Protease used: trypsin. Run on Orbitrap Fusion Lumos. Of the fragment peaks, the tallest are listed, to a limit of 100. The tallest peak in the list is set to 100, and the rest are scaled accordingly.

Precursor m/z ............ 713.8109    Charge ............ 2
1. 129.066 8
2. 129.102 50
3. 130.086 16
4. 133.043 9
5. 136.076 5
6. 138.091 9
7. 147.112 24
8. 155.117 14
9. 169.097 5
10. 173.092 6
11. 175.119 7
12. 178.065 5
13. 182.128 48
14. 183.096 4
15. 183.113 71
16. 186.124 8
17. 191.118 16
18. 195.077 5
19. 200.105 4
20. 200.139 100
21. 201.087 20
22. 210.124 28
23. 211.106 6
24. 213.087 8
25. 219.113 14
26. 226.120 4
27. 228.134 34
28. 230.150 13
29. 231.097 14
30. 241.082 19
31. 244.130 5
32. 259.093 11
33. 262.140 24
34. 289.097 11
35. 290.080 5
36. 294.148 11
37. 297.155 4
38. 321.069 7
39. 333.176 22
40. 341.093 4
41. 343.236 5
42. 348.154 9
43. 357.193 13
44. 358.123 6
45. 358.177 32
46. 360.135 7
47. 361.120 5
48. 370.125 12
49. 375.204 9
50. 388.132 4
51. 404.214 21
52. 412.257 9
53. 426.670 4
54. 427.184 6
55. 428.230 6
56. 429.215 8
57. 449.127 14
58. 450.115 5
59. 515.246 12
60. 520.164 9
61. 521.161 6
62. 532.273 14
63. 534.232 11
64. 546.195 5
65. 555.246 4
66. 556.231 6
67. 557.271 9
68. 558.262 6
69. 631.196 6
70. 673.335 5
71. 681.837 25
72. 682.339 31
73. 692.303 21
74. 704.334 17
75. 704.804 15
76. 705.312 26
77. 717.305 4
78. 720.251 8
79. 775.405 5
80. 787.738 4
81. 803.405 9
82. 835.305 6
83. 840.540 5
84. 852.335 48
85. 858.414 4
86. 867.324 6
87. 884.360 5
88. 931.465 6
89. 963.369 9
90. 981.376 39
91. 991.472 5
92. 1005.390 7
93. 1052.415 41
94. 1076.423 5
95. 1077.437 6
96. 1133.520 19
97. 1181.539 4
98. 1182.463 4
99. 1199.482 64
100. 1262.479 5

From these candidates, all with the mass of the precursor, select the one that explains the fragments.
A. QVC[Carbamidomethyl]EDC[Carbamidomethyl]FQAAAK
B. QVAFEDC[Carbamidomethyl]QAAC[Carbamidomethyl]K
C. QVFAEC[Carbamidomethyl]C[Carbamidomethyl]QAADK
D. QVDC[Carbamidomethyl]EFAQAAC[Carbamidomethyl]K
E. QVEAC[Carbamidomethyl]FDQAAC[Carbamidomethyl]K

Candidate C.

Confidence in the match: high, 99%
Peak labels:
147.112	y1
262.140	y2
333.176	y3
404.214	y4
532.273	y5
692.303	y6
852.335	y7
426.670	y7(2+)
981.376	y8
1052.415	y9
1199.482	y10
228.134	b2
375.204	b3
129.102	y1-H2O
130.086	y1-NH3
244.130	y2-H2O
515.246	y5-NH3
835.305	y7-NH3
963.369	y8-H2O
1182.463	y10-NH3
210.124	b2-H2O
211.106	b2-NH3
357.193	b3-H2O
358.177	b3-NH3
428.230	b4-H2O
429.215	b4-NH3
557.271	b5-H2O
558.262	b5-NH3
717.305	b6-H2O
1005.390	b8-H2O
1076.423	b9-H2O
200.139	a2
704.804	parent-H2O(2+)
173.092	int AE-CO
191.118	int FA-CO
200.105	int QA
201.087	int AE
219.113	int FA
289.097	int C[Carbamidomethyl]Q
290.080	int EC[Carbamidomethyl]
321.069	int C[Carbamidomethyl]C[Carbamidomethyl]
348.154	int FAE
360.135	int C[Carbamidomethyl]QA
361.120	int AEC[Carbamidomethyl]
449.127	int C[Carbamidomethyl]C[Carbamidomethyl]Q
450.115	int EC[Carbamidomethyl]C[Carbamidomethyl]
520.164	int C[Carbamidomethyl]C[Carbamidomethyl]QA
133.043	imm C(cam)
705.312	parent-H2O(2+) iso1